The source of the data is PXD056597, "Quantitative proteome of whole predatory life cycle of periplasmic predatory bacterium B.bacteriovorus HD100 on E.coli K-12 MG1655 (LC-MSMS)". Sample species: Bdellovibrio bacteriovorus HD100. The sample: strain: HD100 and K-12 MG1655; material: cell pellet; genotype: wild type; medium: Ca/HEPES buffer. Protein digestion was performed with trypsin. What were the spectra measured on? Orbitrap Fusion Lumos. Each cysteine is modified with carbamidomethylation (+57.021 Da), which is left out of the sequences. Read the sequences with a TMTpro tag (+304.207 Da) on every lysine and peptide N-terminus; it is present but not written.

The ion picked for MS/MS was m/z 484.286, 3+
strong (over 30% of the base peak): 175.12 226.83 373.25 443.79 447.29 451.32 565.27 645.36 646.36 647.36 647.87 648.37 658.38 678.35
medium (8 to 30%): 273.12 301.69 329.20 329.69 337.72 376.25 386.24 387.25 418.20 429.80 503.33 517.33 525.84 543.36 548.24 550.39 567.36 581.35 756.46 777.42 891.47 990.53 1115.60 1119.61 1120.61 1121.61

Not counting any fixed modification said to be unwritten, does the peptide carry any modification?
The answer is no.

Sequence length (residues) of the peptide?
The peptide is 9 residues long.

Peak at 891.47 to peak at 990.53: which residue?
That is a gap of 99.06, so it matches valine (V) (residue mass 99.07).

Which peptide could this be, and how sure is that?
RVNVLFQDR
Conf.: firm
Other contenders: none

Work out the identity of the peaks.
175.12  y1
418.20  y3
565.27  y4
678.35  y5
777.42  y6
891.47  y7
990.53  y8
337.72  b3++
387.25  b4++
443.79  b5++
517.33  b6++
581.35  b7++
273.12  y2-NH3
548.24  y4-NH3
543.36  b2-NH3
329.20  b3-NH3++
756.46  b4-NH3

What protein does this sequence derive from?
Uncharacterized protein (Bd1687, Q6MME7), residues 144 to 152.

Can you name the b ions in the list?
b3, b4, b5, b6 and b7.

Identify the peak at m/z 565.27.
m/z: 565.27 | Ion: y4 | Description: the last 4 residues (FQDR), charge 1+

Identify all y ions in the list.
y1, y3, y4, y5, y6, y7 and y8.